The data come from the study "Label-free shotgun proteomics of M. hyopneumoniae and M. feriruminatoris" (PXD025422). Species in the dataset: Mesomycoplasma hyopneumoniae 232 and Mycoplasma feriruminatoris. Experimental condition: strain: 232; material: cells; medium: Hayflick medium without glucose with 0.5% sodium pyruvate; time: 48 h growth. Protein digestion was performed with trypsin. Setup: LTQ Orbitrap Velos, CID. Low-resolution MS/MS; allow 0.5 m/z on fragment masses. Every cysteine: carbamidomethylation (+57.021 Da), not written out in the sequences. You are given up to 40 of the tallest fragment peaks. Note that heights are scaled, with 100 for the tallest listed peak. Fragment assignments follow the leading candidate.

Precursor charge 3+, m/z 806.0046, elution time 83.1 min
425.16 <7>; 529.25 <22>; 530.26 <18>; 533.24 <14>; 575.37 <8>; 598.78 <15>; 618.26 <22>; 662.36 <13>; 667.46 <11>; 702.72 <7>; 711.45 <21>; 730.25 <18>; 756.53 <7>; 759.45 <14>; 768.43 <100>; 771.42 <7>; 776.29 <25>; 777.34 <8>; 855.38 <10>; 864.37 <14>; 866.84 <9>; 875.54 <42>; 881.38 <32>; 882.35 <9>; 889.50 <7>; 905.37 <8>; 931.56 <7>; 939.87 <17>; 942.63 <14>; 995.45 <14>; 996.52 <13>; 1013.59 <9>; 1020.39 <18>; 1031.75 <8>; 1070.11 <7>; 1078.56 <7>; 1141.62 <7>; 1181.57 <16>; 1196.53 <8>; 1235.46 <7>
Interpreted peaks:
y(5): 533.24
y(6): 662.36
y(7): 776.29
y(8): 905.37
y(9): 1020.39
y(11): 1235.46
y(11) 2+: 618.26
y(12) 2+: 711.45
y(13) 2+: 768.43
y(15) 2+: 875.54
y(16) 2+: 939.87
b(3): 425.16
b(5): 667.46
b(7): 881.38
b(8): 995.45
b(9): 1181.57
b(12) 2+: 756.53
b(15) 2+: 942.63
b(7)-NH3: 864.37
y(13)-H2O 2+ or y(7)-NH3: 759.45
y(15)-NH3 2+ or y(15)-H2O 2+: 866.84
y(7) isotope: 777.34
b(7) isotope: 882.35
Interpretation: FNYLEDVNWSQDENEDADGR [near certain, 99%]
Molecular formula: C102H142N28O41 | Error: +1.3 ppm | Intensity explained: 71% | Bond coverage: 11 of 19 | Protein: DUF1410 domain-containing protein (mhp447, Q600K8) | Protein's organism: Mesomycoplasma hyopneumoniae | Measured neutral mass: 2414.992 Da